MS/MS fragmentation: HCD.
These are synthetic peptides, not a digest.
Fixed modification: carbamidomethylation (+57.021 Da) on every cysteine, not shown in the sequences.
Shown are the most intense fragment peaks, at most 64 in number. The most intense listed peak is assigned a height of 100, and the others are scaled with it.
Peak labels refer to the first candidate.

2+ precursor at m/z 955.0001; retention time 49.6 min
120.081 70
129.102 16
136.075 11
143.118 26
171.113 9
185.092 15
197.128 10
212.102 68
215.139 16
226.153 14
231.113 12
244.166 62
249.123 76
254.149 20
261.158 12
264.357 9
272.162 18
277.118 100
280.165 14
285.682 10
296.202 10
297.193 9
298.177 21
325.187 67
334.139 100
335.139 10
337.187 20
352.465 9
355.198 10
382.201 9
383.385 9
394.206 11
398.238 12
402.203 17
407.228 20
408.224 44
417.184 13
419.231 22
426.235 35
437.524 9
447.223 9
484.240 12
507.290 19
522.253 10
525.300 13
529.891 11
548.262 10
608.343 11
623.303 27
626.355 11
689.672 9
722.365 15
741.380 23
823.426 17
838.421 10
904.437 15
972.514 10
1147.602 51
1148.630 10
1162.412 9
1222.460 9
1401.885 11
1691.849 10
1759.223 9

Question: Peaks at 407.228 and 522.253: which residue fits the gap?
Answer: Difference 115.025, in line with aspartate (D) (residue mass 115.027).

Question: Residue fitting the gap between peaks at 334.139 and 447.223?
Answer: The interval measures 113.084 and matches leucine or isoleucine (L/I), residue mass 113.084.

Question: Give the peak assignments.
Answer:
- y2 +PK, 244.166
- y3 +Y, 407.228
- y4 +D, 522.253
- y5 +T, 623.303
- y6 +V, 722.365
- y7 +T, 823.426
- y10 +PNI, 1147.602
- b2 +FE, 277.118
- b3 +G, 334.139
- b4 +I, 447.223
- b5 +T, 548.262
- y1-18, 129.102
- y2-18, 226.153
- a2, 249.123
- a4, 419.231
- internal GI-28, 143.118
- internal GI, 171.113
- internal IT-18, 197.128
- internal PN, 212.102
- internal IT, 215.139
- internal GIT-18, 254.149
- internal GIT, 272.162
- internal LPN, 325.187
- internal TLPN, 426.235
- internal PNITV, 525.300
- F immonium, 120.081
- Y immonium, 136.075

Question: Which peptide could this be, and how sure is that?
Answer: FEGITTLPNITVTDYPK
Match confidence: 99%

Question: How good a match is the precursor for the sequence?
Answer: Theoretical m/z 955.0013; mass error -1.3 ppm.

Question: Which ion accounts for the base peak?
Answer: That's b3 at m/z 334.139, in other words the first 3 residues (FEG), charge 1+.

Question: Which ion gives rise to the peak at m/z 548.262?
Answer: Assignment for m/z 548.262: b5, i.e. the first 5 residues (FEGIT), charge 1+.

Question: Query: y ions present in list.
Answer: y2, y3, y4, y5, y6, y7 and y10.